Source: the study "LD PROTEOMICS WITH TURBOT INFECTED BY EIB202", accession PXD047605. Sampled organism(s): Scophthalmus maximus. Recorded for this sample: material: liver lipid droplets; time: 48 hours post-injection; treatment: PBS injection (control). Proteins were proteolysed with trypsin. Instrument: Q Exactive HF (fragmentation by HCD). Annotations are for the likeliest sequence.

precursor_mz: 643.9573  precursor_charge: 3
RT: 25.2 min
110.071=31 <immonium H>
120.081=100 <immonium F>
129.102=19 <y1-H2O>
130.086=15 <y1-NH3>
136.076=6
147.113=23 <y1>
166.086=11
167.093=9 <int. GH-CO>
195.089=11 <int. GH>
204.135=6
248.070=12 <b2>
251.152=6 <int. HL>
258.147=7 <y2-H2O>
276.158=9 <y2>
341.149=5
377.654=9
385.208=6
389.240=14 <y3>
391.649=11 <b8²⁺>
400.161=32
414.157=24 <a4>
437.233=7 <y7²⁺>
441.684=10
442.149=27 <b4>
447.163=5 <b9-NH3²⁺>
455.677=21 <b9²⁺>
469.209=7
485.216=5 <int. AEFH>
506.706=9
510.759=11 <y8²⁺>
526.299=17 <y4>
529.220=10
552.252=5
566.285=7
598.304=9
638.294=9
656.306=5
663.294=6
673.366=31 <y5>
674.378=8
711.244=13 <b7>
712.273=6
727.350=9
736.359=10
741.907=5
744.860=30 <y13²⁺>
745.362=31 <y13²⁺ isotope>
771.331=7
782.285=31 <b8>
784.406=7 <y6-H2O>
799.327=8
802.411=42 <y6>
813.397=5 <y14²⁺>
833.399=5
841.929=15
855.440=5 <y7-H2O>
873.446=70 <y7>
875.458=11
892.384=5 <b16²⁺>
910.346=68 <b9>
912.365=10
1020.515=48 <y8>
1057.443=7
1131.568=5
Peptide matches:
1. SC(+57.02)GHPGDAQFAEFHLEK	99%
Modified residues: carbamidomethylation on C2
Chemical formula: C84H120N24O27S
Calculated monoisotopic mass: 1928.8475 Da
Error: +1.3 ppm
Cleavages seen: 13 of 16
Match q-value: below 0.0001
Order taken from the database: S1-C2, P5-D7